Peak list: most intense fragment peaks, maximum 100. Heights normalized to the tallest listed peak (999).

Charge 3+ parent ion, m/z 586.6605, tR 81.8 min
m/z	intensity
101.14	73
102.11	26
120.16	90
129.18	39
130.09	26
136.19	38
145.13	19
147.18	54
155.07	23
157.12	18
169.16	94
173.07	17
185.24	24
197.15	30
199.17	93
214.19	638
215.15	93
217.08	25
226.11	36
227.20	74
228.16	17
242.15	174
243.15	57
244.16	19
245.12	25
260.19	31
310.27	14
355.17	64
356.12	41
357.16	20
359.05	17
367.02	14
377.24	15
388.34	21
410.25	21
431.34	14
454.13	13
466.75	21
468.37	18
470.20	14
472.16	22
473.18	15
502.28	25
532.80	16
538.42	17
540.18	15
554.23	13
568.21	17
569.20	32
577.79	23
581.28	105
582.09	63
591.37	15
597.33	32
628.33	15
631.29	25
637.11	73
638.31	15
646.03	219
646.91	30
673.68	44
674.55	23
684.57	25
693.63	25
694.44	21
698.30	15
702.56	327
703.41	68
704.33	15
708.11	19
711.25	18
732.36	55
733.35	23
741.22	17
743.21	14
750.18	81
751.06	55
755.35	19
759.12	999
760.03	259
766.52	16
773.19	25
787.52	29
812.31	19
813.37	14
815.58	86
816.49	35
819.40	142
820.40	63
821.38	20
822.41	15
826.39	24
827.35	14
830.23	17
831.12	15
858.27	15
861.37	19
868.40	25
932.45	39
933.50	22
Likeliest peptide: [Carbamidomethyl]-AILLENDLSTENKLK
Match probability: 0.85
Other possibilities: something unlisted (confidence 0.15)
Modified residues: carbamidomethylation on the N-terminus | Molecular formula: C76H132N20O27 | Calculated monoisotopic mass: 1756.9571 Da | Bond coverage: 13 of 14 | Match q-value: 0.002
Assigned peaks: 147.18 is y1, 214.19 is a2, 242.15 is b2, 260.19 is y2, 355.17 is b3, 388.34 is y3, 410.25 is y7^2, 466.75 is y8^2, 502.28 is y4, 581.28 is y10^2, 597.33 is b5, 631.29 is y5, 646.03 is y11^2, 702.56 is y12^2, 732.36 is y6, 733.35 is y6+i, 750.18 is b13^2 or y13-H2O^2, 759.12 is y13^2, 815.58 is y14^2, 819.40 is y7, 820.40 is y7+i, 826.39 is b7, 827.35 is b7+i, 932.45 is y8, 933.50 is y8+i

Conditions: Digestion was done with trypsin. Spectra were acquired by HCD fragmentation. Fragment masses are of low resolution, good to about 0.5 m/z.